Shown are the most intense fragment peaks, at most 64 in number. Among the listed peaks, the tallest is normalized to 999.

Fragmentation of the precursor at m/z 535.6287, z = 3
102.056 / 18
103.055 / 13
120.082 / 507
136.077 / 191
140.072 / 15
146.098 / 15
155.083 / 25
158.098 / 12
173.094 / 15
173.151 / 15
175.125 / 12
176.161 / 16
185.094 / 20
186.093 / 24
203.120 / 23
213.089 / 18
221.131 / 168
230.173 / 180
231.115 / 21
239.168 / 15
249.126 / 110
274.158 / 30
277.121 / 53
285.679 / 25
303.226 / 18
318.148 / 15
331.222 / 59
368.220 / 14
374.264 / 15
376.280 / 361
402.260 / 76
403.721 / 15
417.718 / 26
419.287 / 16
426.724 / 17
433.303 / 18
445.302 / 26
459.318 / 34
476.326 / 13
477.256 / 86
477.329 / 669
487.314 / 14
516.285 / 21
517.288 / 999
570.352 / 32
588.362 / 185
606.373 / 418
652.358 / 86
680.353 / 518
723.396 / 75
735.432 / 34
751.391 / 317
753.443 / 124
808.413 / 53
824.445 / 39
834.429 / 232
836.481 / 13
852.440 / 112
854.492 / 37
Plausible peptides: {"(tmt)-TADYATFETK(tmt)": 0.99}
Modifications: a TMT 6/10/11-plex tag on the N-terminus and a TMT 6/10/11-plex tag on K10
Molecular formula: C67[13C]8H115N13[15N]2O23
Calculated mass: 1603.8499 Da
Mass error: +8.9 ppm
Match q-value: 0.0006
Source protein: Basic membrane lipoprotein (Dhaf_2259, B8FSS9)
Position in protein: 139-148
Observed mass: 1603.864 Da
Order not shown by the fragments: none
Peaks accounted for:
102.056,immonium E
120.082,immonium F
136.077,immonium Y
155.083,int(AT-H2O)
173.094,int(AT)
221.131,int(TF-CO)
230.173,tag ion
231.115,int(TF-H2O)
239.168,y2^2+
249.126,int(TF)
277.121,int(FE)
303.226,a1
331.222,b1
368.220,y4-H2O^2+
374.264,a2
376.280,y1
402.260,b2
459.318,y2-H2O
477.329,y2
517.288,b3
588.362,y3-H2O
606.373,y3
652.358,a4
680.353,b4
723.396,a5
735.432,y4-H2O
751.391,b5
753.443,y4
824.445,a6
834.429,b6-H2O
836.481,y5-H2O
852.440,b6
854.492,y5

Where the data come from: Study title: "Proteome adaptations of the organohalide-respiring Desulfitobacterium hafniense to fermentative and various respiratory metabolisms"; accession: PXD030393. The sample was obtained from Desulfitobacterium hafniense DCB-2. Peptides were generated by digestion with trypsin. Acquisition: HCD on Orbitrap Fusion Lumos.